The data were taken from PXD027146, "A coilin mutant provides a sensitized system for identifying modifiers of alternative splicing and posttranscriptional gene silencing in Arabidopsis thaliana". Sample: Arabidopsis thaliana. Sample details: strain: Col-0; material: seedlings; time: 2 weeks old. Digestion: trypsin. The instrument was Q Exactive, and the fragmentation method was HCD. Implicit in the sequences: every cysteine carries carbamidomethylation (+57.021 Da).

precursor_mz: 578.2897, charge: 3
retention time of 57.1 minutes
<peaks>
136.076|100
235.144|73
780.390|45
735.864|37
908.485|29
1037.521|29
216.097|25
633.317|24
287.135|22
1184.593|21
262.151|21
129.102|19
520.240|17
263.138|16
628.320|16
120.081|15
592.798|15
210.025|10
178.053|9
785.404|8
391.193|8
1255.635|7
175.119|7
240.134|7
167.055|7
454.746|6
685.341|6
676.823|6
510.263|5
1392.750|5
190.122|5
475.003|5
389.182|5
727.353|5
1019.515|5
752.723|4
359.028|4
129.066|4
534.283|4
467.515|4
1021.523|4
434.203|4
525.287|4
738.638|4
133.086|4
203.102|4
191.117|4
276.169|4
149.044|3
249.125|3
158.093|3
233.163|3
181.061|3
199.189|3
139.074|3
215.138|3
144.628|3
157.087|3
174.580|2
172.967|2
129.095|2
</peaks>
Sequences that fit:
  YVTNAFEKFLEESR | 99%
Mods: none; Calculated mass: 1731.8468 Da; Intensity explained: 79%; Bonds covered: 13 of 13; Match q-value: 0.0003; Observed mass: 1731.847 Da
Ions assigned:
120.08: immonium F
136.08: immonium Y
158.09: y1-NH3
175.12: y1
216.10: int TN
235.14: a2
262.15: y2
263.14: b2
276.17: int KF
287.14: int TNA
391.19: y3
434.20: int TNAF
454.75: y7²⁺
510.26: y8-H2O²⁺
520.24: y4
592.80: y9²⁺
628.32: y10²⁺
633.32: y5
676.82: y11-NH3²⁺
685.34: y11²⁺
727.35: b12-H2O²⁺
735.86: y12²⁺
780.39: y6
785.40: y13²⁺
908.49: y7
1019.52: y8-H2O
1037.52: y8
1184.59: y9
1255.64: y10